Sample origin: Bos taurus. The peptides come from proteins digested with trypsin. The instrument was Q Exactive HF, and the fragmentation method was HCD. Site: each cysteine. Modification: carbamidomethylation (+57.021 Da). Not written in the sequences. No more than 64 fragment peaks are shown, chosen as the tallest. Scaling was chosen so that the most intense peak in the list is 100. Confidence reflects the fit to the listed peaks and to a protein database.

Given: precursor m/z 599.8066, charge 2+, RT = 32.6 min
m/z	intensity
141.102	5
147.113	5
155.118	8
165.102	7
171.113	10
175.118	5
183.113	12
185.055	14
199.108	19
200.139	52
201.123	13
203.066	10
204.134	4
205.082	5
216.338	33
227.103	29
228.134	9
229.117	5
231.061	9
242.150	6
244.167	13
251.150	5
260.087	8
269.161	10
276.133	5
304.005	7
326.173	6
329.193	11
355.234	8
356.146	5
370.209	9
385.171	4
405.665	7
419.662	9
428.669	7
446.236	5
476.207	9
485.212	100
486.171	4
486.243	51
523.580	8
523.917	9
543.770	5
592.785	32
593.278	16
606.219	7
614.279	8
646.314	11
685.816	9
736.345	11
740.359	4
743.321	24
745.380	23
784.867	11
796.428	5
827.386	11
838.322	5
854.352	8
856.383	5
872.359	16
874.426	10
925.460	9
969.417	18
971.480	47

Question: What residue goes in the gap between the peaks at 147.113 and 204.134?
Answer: The gap amounts to 57.021; the matching residue is glycine (G) at residue mass 57.021.

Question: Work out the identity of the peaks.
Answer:
* 147.113 = y1
* 200.139 = a2
* 204.134 = y2
* 228.134 = b2
* 326.173 = int. PEV
* 446.236 = y5
* 486.243 = y10++
* 646.314 = y7
* 736.345 = b7-NH3
* 745.380 = y8
* 874.426 = y9
* 971.480 = y10

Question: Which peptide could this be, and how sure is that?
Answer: NIPEVAENGAGK
ID confidence: secure, 99%
Looks chimeric with: DDPEEEDTHL [z=2] - b2 231.061, y2 269.161, y3 370.209, y5 614.279, y6 743.321, y7 872.359, y8 969.417